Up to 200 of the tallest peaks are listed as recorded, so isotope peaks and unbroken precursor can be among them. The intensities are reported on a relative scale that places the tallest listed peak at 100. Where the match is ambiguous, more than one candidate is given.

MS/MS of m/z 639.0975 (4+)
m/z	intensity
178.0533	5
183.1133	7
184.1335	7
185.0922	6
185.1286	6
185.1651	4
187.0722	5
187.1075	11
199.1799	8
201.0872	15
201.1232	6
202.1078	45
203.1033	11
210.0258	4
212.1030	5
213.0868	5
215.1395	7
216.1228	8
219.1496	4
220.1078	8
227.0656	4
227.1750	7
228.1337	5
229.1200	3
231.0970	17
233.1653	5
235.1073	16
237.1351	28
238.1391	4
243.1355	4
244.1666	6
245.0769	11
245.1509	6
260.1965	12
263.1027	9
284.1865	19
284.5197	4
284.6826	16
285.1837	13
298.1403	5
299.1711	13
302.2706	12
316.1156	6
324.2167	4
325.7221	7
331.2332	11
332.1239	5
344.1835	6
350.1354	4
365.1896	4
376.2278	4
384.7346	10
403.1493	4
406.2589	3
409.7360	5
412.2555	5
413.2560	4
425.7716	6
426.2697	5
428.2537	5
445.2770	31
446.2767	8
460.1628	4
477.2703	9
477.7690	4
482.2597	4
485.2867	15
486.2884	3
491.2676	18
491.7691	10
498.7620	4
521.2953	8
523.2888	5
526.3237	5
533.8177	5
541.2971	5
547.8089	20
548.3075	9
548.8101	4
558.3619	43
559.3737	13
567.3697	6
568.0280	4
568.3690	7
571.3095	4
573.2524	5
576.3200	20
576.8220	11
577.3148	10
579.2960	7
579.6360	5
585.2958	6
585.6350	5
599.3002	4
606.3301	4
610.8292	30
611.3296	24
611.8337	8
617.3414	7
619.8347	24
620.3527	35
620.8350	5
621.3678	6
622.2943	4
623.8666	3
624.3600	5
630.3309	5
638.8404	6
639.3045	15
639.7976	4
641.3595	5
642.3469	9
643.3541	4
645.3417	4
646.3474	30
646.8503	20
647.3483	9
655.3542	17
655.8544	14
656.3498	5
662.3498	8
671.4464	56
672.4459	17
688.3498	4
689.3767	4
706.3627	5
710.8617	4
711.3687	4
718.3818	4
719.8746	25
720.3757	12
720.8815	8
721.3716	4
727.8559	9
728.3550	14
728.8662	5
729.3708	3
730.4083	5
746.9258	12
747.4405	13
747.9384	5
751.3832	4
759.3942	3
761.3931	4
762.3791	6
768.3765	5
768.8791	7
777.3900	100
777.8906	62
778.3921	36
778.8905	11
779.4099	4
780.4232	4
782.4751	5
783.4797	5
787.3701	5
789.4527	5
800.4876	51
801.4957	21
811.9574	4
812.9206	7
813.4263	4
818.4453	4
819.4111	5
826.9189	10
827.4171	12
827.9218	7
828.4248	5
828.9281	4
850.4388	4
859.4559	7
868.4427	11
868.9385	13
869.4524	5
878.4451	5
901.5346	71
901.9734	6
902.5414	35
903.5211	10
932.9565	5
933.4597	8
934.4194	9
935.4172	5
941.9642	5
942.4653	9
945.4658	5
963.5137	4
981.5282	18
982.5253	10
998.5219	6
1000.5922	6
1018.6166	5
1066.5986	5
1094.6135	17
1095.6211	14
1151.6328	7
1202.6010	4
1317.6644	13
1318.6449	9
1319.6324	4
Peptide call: VHQRVPTYLGSAEDVTELINALK
Certainty: secure, 99%
Elemental formula: C113H185N31O36
Calculated monoisotopic mass: 2552.3599 Da
Error: +0.4 ppm
Matched intensity: 61%
Bonds covered: 18 of 22
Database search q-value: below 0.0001
Protein's organism: Ectocarpus siliculosus
Neutral mass: 2552.361 Da
Annotated peaks: 183.1133 internal VT-H2O | 185.1286 internal AL | 199.1799 internal LI-CO | 201.0872 internal AE | 201.1232 internal VT | 203.1033 internal TE-CO | 213.0868 internal TE-H2O | 215.1395 internal EL-CO | 227.0656 internal ED-H2O | 227.1750 internal LI | 228.1337 internal IN | 231.0970 internal TE | 237.1351 b2 | 238.1391 b2 13C | 243.1355 internal EL | 245.0769 internal ED | 260.1965 y2 | 299.1711 internal INA | 316.1156 internal AED | 331.2332 y3 | 344.1835 internal TEL | 365.1896 b3 | 403.1493 internal SAED | 409.7360 b7^2 | 412.2555 internal LINA | 428.2537 y4-NH3 | 445.2770 y4 | 446.2767 y4 13C | 482.2597 b8-H2O^2 | 491.2676 b8^2 | 491.7691 b8^2 13C | 521.2953 b4 | 547.8089 b9^2 | 548.3075 b9^2 13C | 548.8101 b9^2 13C2 | 558.3619 y5 | 576.3200 b10^2 | 576.8220 b10^2 13C | 585.2958 b16^3 | 585.6350 b16^3 13C | 610.8292 b11-H2O^2 | 611.3296 b11-H2O^2 13C | 611.8337 b11-H2O^2 13C2 | 619.8347 b11^2 | 646.3474 b12-H2O^2 | 646.8503 b12-H2O^2 13C | 647.3483 b12-H2O^2 13C2 | 655.3542 b12^2 | 655.8544 b12^2 13C | 671.4464 y6 | 672.4459 y6 13C | 710.8617 b13-H2O^2 | 711.3687 b13-H2O^2 13C | 719.8746 b13^2 | 720.3757 b13^2 13C | 720.8815 b13^2 13C2 | 768.3765 b14-H2O^2 | 768.8791 b14-NH3^2 | 777.3900 b14^2 | 777.8906 b14^2 13C | 778.3921 b14^2 13C2 | 778.8905 b14^2 13C3 | 782.4751 y7-H2O | 800.4876 y7 | 801.4957 y7 13C | 826.9189 b15^2 | 827.4171 b15^2 13C | 827.9218 b15^2 13C2 | 828.4248 b15^2 13C3 | 859.4559 y16-H2O^2 | 901.5346 y8 | 902.5414 y8 13C | 932.9565 b17-H2O^2 | 933.4597 b17-NH3^2 | 941.9642 b17^2 | 942.4653 b17^2 13C | 963.5137 b8-H2O | 981.5282 b8 | 982.5253 b8 13C | 998.5219 b18^2 | 1000.5922 y9 | 1094.6135 b9 | 1095.6211 b9 13C | 1151.6328 b10

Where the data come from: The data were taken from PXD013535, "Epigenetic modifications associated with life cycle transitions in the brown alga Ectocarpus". Biological source: Ectocarpus siliculosus. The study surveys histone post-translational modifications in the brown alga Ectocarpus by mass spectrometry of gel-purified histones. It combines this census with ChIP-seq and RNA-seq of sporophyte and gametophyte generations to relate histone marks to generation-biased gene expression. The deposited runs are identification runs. The sample: strain: Ec32; material: histones from isolated nuclei; extract: acid-extracted histones, SDS-PAGE gel band, protease digest. The protease used was trypsin. MS/MS on Q Exactive HF-X, fragmentation by HCD.